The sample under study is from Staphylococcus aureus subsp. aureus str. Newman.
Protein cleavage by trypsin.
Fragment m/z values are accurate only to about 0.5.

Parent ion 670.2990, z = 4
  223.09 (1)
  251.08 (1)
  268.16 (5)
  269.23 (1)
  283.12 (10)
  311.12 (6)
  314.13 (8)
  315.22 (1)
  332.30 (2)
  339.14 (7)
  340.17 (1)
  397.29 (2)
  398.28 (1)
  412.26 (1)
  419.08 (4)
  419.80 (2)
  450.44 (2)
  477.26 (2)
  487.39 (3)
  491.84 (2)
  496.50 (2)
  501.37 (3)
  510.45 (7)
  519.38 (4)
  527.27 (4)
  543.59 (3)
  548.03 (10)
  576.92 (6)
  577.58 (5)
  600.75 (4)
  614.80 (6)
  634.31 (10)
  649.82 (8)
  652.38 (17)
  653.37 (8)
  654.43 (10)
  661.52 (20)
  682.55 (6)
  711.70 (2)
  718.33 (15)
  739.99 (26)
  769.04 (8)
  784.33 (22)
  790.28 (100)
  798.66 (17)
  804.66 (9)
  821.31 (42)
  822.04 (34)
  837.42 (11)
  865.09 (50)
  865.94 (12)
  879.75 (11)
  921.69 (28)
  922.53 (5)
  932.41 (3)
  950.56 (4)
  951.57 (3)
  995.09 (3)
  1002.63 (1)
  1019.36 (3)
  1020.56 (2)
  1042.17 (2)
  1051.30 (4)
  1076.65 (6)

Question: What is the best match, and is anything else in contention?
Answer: YFTDYM(ox)LSYDYDADK(+8)GWHDLK(+8)
Match confidence: very strong

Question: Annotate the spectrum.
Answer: 268.16 y2, 682.55 y11++, 821.31 y13++, 548.03 y13+++, 865.09 y14++, 921.69 y15++, 995.09 y16++, 1076.65 y17++, 718.33 y17+++, 790.28 y19+++, 311.12 b2, 527.27 b4, 837.42 b6, 950.56 b7, 804.66 b19+++, 932.41 b7-H2O, 1019.36 b8-H2O, 283.12 a2, 739.99 y12++ or b11++

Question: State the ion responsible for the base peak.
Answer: m/z 790.28 is y19+++: the last 19 residues (TDYMLSYDYDADKGWHDLK), charge 3+.

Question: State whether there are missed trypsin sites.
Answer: Zero.

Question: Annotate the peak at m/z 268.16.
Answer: At m/z 268.16: y2, corresponding to the last 2 residues (LK), charge 1+.